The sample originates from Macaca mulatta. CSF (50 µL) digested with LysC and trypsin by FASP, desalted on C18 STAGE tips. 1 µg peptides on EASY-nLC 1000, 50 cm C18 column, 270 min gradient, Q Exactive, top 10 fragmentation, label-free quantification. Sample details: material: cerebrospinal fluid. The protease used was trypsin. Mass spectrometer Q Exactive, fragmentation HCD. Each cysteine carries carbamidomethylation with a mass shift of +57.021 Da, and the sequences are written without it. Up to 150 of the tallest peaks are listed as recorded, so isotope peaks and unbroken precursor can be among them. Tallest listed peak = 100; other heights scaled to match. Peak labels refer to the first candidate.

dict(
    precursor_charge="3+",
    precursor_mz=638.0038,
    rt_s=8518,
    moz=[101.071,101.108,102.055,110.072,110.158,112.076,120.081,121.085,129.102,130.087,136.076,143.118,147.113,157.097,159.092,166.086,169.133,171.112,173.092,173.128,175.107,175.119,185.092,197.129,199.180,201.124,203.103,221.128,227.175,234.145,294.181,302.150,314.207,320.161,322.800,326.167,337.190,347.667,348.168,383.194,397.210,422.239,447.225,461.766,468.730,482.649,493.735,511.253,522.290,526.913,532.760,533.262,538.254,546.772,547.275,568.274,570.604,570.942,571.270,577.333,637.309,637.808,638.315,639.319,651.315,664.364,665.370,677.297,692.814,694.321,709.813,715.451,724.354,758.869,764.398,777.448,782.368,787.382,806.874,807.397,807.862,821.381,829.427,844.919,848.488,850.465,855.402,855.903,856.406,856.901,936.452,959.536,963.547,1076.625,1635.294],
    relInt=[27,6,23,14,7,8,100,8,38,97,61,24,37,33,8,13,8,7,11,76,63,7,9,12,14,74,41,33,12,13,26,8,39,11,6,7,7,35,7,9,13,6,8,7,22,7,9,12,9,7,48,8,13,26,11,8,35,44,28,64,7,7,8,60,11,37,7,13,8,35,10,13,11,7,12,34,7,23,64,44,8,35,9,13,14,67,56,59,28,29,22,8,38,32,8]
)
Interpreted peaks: imm Q = 101.071, imm K = 101.108, imm E = 102.055, imm H = 110.072, imm F = 120.081, imm F 13C = 121.085, y1-H2O = 129.102, y1-NH3 = 130.087, y1 = 147.113, y3 2+ = 197.129, y2 = 294.181, b5 2+ = 347.667, b5 2+ 13C = 348.168, b7 2+ = 468.730, b8 2+ = 532.760, b8 2+ 13C = 533.262, b9 2+ = 568.274, y5 = 577.333, y6 = 664.364, y6 13C = 665.370, b5-NH3 = 677.297, b5 = 694.321, y7 = 777.448, y8 = 848.488, b7 = 936.452
Best candidate: [Carbamyl]-HRLEDIEQALSPSVFK
Estimated probability: 65%
Other contenders: something else (35%)